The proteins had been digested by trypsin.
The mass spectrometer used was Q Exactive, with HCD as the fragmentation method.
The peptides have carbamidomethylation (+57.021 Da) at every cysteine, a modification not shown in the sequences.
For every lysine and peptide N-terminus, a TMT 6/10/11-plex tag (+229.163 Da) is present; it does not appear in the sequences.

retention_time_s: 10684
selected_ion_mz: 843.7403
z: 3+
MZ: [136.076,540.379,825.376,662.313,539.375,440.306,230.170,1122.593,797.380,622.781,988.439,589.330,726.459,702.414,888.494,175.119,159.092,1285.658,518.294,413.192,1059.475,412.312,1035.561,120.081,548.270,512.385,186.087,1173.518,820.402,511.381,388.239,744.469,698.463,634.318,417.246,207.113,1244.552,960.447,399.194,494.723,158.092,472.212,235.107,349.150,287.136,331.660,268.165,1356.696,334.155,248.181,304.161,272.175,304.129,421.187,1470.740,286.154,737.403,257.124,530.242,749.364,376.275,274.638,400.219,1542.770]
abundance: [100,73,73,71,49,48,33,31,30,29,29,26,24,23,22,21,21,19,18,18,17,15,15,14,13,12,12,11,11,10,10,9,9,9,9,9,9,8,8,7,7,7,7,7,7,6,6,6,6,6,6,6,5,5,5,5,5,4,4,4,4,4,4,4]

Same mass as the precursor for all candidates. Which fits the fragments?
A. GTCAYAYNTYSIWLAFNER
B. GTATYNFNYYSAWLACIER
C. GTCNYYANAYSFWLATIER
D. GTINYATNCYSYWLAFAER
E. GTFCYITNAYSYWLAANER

Selected: C, GTCNYYANAYSFWLATIER.

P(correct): 0.99
Peaks accounted for:
ion	m/z
imm(F)	120.081
imm(Y)	136.076
y1-NH3+	158.092
imm(W)	159.092
y1+	175.119
internal-AN	186.087
internal-YA-CO	207.113
intact tag	230.170
internal-YA	235.107
internal-ANA	257.124
y2-H2O+	286.154
y2-NH3+	287.136
y2+	304.161
internal-FW	334.155
internal-YAN	349.150
b2+	388.239
y3-NH3+	400.219
y3+	417.246
internal-SFW	421.187
y4+	518.294
b3+	548.270
y5+	589.330
a4+	634.318
b4+	662.313
y6+	702.414
a5+	797.380
b5+	825.376
y7+	888.494
a6+	960.447
b6+	988.439
y8+	1035.561
b7+	1059.475
y9+	1122.593
b8+	1173.518
b9+	1244.552
y10+	1285.658
y11+	1356.696
y12+	1470.740